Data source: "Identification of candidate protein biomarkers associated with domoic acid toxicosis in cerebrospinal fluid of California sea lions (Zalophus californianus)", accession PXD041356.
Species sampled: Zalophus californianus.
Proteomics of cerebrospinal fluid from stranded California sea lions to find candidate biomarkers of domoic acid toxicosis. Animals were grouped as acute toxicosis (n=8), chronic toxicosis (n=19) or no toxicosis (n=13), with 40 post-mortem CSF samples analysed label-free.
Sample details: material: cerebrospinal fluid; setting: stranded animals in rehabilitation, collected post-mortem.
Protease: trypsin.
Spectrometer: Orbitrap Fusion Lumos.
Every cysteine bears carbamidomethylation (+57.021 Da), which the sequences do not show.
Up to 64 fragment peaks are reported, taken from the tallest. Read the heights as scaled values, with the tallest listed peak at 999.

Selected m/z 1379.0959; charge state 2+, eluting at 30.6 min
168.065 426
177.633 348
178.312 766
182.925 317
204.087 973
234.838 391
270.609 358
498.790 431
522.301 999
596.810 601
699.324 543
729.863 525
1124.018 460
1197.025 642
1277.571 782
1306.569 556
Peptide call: (pyro)-QDSGQYTFKVENDFGSSSCDAYLR
Reliability: 0.60
Identified fragments: y4 522.301